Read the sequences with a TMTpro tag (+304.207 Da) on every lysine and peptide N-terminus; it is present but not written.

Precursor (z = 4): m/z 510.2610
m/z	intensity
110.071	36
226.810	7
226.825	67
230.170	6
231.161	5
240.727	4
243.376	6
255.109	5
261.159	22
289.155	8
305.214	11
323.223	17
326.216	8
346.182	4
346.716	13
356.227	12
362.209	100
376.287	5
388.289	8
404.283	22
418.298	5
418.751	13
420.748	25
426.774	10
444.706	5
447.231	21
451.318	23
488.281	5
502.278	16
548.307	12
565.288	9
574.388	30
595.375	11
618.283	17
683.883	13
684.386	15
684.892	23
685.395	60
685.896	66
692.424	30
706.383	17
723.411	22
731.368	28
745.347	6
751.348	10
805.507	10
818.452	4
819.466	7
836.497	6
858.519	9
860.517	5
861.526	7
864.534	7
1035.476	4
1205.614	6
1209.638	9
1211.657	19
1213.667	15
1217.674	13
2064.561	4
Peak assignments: [(110.071, "immonium H"), (574.388, "b3"), (420.748, "b5++"), (404.283, "b1"), (447.231, "y4"), (502.278, "b6++"), (356.227, "b4++"), (305.214, "whole tag"), (751.348, "y6"), (444.706, "y7++"), (376.287, "a1"), (346.182, "y3"), (1035.476, "y8")]
Ranked matches:
* VIGHEYFHNW[+3.9949]TGNR | probable
Modified residues: oxidation to kynurenine on W10
Mass error: +0.4 ppm
Bond coverage: 9 of 13
Precursor neutral mass: 2037.015 Da

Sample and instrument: Enzymatic digestion was performed using trypsin. Instrument | Orbitrap Fusion Lumos.